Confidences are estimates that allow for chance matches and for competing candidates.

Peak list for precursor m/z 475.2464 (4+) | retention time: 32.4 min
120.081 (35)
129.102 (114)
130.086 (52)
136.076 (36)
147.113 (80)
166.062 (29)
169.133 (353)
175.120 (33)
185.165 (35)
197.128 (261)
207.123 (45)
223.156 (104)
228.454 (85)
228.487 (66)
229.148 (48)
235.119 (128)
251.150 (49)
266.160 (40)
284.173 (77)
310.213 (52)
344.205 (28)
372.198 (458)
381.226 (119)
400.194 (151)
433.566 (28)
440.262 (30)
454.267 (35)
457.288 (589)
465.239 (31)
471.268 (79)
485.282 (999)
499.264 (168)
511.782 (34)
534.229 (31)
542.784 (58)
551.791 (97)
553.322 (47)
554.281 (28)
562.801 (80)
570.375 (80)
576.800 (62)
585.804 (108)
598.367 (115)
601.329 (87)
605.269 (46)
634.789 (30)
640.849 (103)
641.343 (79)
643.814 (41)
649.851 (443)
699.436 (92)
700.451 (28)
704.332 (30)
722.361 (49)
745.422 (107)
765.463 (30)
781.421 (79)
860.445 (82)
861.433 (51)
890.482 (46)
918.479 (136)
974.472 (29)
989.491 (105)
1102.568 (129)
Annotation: 147.113 y1 +K; 542.784 y9²⁺; 643.814 y11²⁺ +DS; 400.194 b4; 499.264 b5 +V; 129.102 y1-H2O; 130.086 y1-NH3; 471.268 a5
Ranking:
  RGGEVLDSSHDDIKLEK (fairly confident)
Modifications: none | Elemental formula: C79H132N24O30 | Calculated mass: 1896.9541 Da | Error: +1.2 ppm | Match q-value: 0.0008 | Organism: Homo sapiens | Neutral mass: 1896.956 Da | Order taken from the database: R1-E4, D7-S8, S9-E16
Another precursor seems to contribute: RTNIIPVIEDARHPHK/4 at m/z 474.77, with 284.173 y2; 372.198 b3; 381.226 y3; 485.282 b4; 598.367 b5; 745.422 y6; 860.445 y7; 989.491 y8

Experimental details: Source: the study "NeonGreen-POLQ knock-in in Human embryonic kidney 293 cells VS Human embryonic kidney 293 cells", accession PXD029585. The origin of the sample is Homo sapiens. Conditions of this sample: strain: HEK-293T; material: nuclear extract; extract: mNeonGreen-Trap immunoprecipitation. Enzyme: trypsin. The peptide ions were fragmented by HCD; the mass spectrometer was Orbitrap Exploris 480.